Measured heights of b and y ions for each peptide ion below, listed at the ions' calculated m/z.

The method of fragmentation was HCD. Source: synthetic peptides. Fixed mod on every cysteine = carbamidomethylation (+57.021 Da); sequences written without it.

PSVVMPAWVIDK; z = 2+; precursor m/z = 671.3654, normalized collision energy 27
147.1128 8 y1
185.0921 32 b2
262.1397 9 y2
284.1605 40 b3
375.2238 6 y3
383.2289 50 b4
474.2922 6 y4
514.2694 21 b5
660.3715 6 y5
682.3593 6 b7
828.4614 100 y7
959.5019 76 y8
1058.5703 56 y9
1157.6387 31 y10
1244.6708 28 y11

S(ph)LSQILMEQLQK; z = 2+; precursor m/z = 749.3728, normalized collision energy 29
147.1128 17 y1
275.1714 11 y2
281.0897 16 b2
368.1217 7 b3
388.2554 15 y3
496.1803 5 b4
516.3140 14 y4
609.2643 12 b5
645.3566 21 y5
776.3971 46 y6
889.4811 100 y7
1002.5652 49 y8
1130.6238 14 y9
1217.6559 13 y10

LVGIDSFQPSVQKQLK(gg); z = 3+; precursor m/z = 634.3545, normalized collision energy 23
213.1598 20 b2
261.1557 8 y1
270.1812 5 b3
374.2398 1 y2
383.2653 2 b4
498.2922 1 b5
521.3062 10 y8²⁺
585.3243 2 b6
630.3933 3 y4
658.8697 1 y10²⁺
702.3857 4 y11²⁺
732.3926 1 b7
758.4519 4 y5
759.8992 20 y12²⁺
764.4119 1 b14²⁺
816.4412 6 y13²⁺
820.9540 3 b15²⁺
844.9520 100 y14²⁺
857.5203 2 y6
860.4512 4 b8
894.4861 9 y15²⁺
944.5524 1 y7
1041.6051 14 y8

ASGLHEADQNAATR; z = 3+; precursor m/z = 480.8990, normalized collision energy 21
159.0764 23 b2
175.1190 4 y1
209.6241 3 y4²⁺
266.6455 10 y5²⁺
276.1666 18 y2
329.1819 1 b4
330.6748 8 y6²⁺
333.6639 2 b7²⁺
347.2037 100 y3
388.1883 2 y7²⁺
391.1774 12 b8²⁺
418.2408 59 y4
423.7068 1 y8²⁺
455.2067 30 b9²⁺
466.2408 3 b5
512.2281 48 b10²⁺
532.2838 41 y5
547.7467 23 b11²⁺
556.7576 4 y10²⁺
595.2834 2 b6
633.7891 14 b13²⁺
641.8104 26 y12²⁺
660.3423 2 y6
666.3206 4 b7
685.3264 14 y13²⁺
781.3475 11 b8
909.4061 11 b9
1023.4490 2 b10

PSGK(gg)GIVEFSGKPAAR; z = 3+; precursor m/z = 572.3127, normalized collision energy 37
175.1190 32 y1
185.0921 11 b2
271.1401 5 b5²⁺
343.7008 6 y7²⁺
377.2163 5 b7²⁺
414.2459 100 y4
417.2350 7 y8²⁺
481.7563 6 y9²⁺
484.2514 14 b4
531.2905 6 y10²⁺
541.2729 9 b5
542.3409 10 y5
599.3624 50 y6
616.3433 12 y12²⁺
654.3569 27 b6
686.3944 62 y7
753.4254 12 b7
833.4628 50 y8
882.4680 10 b8
962.5054 37 y9
1061.5739 23 y10
1231.6793 12 y12

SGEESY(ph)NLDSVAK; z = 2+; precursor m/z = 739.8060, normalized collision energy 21
145.0608 9 b2
147.1128 18 y1
218.1499 41 y2
274.1034 42 b3
317.2183 9 y3
403.1460 52 b4
404.2504 29 y4
490.1780 13 b5
519.2773 36 y5
538.7366 7 y9²⁺
603.2579 51 y10²⁺
632.3614 11 y6
667.7792 38 y11²⁺
696.2900 13 y12²⁺
733.2076 11 b6
746.4043 37 y7
847.2505 7 b7
960.3347 18 b8
989.4340 45 y8
1075.3616 21 b9
1076.4659 100 y9
1162.3936 5 b10
1205.5085 34 y10
1261.4620 14 b11
1332.4991 14 b12

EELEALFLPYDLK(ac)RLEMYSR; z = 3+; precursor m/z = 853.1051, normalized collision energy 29
175.1190 2 y1
259.0925 25 b2
372.1765 11 b3
501.2191 3 b4
572.2562 4 b5
619.3397 14 y9²⁺
676.8532 3 y10²⁺
806.9113 79 y12²⁺
863.4532 45 y13²⁺
936.9875 100 y14²⁺
993.5295 49 y15²⁺
1001.5302 3 b16²⁺
1029.0481 55 y16²⁺
1093.5693 35 y17²⁺
1150.1115 18 y18²⁺